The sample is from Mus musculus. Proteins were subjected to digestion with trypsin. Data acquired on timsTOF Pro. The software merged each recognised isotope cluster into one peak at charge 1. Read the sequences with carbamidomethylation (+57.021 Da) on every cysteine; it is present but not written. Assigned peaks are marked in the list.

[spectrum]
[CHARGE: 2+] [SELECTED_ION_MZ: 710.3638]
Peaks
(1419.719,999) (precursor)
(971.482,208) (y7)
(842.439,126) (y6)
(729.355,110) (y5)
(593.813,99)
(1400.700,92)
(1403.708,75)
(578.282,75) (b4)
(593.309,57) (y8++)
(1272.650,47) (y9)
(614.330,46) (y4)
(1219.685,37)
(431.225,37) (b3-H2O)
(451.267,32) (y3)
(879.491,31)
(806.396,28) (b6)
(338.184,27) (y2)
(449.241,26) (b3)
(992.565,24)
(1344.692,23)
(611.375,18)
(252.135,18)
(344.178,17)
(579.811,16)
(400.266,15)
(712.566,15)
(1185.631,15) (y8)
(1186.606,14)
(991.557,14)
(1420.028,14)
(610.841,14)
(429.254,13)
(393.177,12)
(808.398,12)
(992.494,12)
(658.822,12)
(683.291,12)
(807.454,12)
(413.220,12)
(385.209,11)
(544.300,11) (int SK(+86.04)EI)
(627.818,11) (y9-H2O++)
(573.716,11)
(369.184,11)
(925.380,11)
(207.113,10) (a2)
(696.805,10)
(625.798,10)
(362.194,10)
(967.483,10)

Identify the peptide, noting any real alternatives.
1) FSK(+86.04)EIDYIYR, probability 0.90

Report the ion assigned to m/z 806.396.
Assignment for m/z 806.396: b6, i.e. the first 6 residues (FSKEID), charge 1+.

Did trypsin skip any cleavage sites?
None present.

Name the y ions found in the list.
y2, y3, y4, y5, y6, y7, y8 and y9.

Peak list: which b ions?
b3, b4 and b6.